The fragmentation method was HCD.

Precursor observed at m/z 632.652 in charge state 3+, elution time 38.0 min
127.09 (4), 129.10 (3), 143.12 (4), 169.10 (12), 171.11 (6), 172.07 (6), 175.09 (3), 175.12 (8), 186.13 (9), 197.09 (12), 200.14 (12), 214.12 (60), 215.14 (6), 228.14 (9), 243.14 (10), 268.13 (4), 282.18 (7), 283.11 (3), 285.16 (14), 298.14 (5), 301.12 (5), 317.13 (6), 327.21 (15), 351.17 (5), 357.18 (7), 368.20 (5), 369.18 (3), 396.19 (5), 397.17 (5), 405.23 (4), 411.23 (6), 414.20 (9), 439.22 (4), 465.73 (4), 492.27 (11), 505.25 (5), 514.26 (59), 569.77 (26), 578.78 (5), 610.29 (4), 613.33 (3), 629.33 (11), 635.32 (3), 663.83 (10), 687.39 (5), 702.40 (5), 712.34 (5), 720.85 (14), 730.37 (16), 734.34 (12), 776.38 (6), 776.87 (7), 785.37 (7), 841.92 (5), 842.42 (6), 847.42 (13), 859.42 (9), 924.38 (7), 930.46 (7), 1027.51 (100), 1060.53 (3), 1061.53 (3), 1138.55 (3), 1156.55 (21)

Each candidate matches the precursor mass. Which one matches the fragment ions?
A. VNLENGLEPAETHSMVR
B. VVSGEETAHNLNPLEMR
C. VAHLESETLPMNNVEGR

It is A, VNLENGLEPAETHSMVR.

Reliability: high
Labelled peaks: y1 = 175.12, y3 = 405.23, y4 = 492.27, y5 = 629.33, y6 = 730.37, y7 = 859.42, y8 = 930.46, y8^2 = 465.73, y9 = 1027.51, y9^2 = 514.26, y10 = 1156.55, y10^2 = 578.78, y11^2 = 635.32, y12^2 = 663.83, y13^2 = 720.85, y14^2 = 785.37, y15^2 = 841.92, b2 = 214.12, b3 = 327.21, y6-NH3^2 = 357.18, y9-H2O^2 = 505.25, y10-H2O^2 = 569.77, y13-NH3^2 = 712.34, y14-H2O^2 = 776.38, y14-NH3^2 = 776.87, b2-NH3 = 197.09, b4-NH3 = 439.22, b6-NH3 = 610.29, a2 = 186.13, int GL-CO = 143.12, int PA = 169.10, int GL = 171.11, int NG = 172.07, int NL-CO = 200.14, int LE-CO = 215.14, int NL = 228.14, int LE = 243.14, int ENG-H2O = 283.11, int NGL = 285.16, int EPA = 298.14, int ENG = 301.12, int LEPA = 411.23, int LENG = 414.20, y15^2 isotope = 842.42